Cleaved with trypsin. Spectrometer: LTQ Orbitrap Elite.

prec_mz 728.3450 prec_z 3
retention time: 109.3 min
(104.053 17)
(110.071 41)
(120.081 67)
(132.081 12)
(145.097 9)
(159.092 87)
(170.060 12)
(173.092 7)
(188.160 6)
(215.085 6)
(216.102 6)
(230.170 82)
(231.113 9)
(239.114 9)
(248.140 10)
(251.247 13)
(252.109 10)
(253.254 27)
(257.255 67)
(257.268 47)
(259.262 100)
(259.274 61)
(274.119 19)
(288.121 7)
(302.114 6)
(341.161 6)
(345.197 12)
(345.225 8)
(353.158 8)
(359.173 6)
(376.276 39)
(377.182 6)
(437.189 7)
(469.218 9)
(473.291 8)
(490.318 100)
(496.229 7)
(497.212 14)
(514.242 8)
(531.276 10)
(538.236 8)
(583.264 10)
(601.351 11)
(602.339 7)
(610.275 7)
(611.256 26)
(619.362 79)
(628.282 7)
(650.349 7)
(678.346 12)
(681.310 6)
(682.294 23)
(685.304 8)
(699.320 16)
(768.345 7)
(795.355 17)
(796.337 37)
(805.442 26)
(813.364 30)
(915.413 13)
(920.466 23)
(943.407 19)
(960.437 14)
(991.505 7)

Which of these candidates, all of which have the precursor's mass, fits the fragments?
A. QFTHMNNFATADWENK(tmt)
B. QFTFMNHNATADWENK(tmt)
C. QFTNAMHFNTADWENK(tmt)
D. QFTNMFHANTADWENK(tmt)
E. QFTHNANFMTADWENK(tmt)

The peptide is QFTHNANFMTADWENK(tmt) (E). A count of matched b and y ions gives 9 for A, 7 for B, 7 for C, 7 for D and 12 for E.

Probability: 0.99
Fragment assignments: 104.053 [imm(M)], 110.071 [imm(H)], 120.081 [imm(F)], 145.097 [TA-CO internal], 159.092 [imm(W)], 173.092 [TA internal], 230.170 [intact tag], 239.114 [TH internal], 248.140 [a2], 252.109 [HN internal], 274.119 [DW-CO internal], 288.121 [TAD internal], 302.114 [DW internal], 341.161 [b6-H2O++], 353.158 [THN internal], 359.173 [b3-H2O], 376.276 [y1], 377.182 [b3], 437.189 [HNAN internal], 473.291 [y2-NH3], 490.318 [y2], 496.229 [b4-H2O], 497.212 [b4-NH3], 514.242 [b4], 601.351 [y3-H2O], 602.339 [y3-NH3], 610.275 [b5-H2O], 611.256 [b5-NH3], 619.362 [y3], 628.282 [b5], 681.310 [b6-H2O], 682.294 [b6-NH3], 699.320 [b6], 795.355 [b7-H2O], 796.337 [b7-NH3], 805.442 [y4], 813.364 [b7], 920.466 [y5], 943.407 [b8-NH3], 960.437 [b8], 991.505 [y6]